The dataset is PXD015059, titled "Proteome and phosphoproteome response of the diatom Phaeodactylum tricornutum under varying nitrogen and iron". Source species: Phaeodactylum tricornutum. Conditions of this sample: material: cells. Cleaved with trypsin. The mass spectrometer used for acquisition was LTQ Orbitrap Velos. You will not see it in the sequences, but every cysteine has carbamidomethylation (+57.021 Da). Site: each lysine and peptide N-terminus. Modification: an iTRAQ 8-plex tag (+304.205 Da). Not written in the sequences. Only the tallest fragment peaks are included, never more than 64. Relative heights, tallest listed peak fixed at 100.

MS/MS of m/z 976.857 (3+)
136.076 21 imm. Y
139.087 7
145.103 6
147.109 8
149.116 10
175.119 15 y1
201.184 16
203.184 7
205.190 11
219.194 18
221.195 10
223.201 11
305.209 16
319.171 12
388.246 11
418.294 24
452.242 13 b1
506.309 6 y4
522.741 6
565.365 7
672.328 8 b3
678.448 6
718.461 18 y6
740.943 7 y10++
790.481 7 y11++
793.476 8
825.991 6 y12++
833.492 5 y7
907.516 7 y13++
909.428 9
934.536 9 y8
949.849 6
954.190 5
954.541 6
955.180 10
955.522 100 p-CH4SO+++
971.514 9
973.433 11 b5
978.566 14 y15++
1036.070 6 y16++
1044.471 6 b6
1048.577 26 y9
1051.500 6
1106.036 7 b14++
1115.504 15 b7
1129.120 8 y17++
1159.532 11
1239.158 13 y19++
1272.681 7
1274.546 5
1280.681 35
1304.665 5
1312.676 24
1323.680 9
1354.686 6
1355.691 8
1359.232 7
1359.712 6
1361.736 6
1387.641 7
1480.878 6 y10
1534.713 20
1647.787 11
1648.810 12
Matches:
  M(ox)GYWDAAYAVKNTDVLALFR (99%)
Modified residues: oxidation on M1; Molecular formula: C121[13C]14H206N32[15N]2O36S; Calculated monoisotopic mass: 2927.5465 Da; From protein: Ribulose bisphosphate carboxylase large chain (rbcL, Q9TK52)